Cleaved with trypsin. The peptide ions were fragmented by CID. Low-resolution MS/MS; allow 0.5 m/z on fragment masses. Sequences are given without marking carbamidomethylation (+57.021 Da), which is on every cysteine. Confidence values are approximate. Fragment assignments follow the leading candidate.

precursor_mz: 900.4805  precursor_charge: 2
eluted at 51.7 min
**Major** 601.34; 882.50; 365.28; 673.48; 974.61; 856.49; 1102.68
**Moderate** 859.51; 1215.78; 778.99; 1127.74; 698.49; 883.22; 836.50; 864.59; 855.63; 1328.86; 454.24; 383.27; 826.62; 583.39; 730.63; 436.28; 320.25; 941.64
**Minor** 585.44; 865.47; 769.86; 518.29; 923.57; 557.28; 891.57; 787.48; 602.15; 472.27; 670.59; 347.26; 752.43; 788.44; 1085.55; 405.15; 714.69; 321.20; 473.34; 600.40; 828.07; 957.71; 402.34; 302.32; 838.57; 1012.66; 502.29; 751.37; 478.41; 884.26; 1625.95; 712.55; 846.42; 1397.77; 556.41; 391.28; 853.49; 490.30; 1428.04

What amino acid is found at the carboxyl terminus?
That is arginine (R).

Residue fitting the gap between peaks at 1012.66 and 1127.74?
The spacing comes out at 115.08. That corresponds to aspartate (D), residue mass 115.03.

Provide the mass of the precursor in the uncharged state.
A neutral mass of 1798.946 Da follows from (m/z − 1.00728) × 2.

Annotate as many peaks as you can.
* 502.29 = y4
* 673.48 = y6 +GN
* 859.51 = y8 +AD
* 974.61 = y9 +D
* 1102.68 = y10 +K
* 1215.78 = y11 +I
* 1328.86 = y12 +I
* 714.69 = y13^2 +V
* 778.99 = y14^2 +E
* 836.50 = y15^2 +D
* 472.27 = b4
* 585.44 = b5 +I
* 698.49 = b6 +I
* 826.62 = b7 +K
* 941.64 = b8 +D
* 1012.66 = b9 +A
* 1127.74 = b10 +D
* 1397.77 = b13 +GNV
* 1625.95 = b15 +VE
* 1085.55 = y10-NH3
* 454.24 = b4-H2O
* 923.57 = b8-H2O
* 670.59 = a6
* 891.57 = p-H2O^2

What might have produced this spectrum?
{"KDEVIIKDADGNVVER": "very strong"}

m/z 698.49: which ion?
The ion b6 gives the peak at m/z 698.49; it corresponds to the first 6 residues (KDEVII), charge 1+.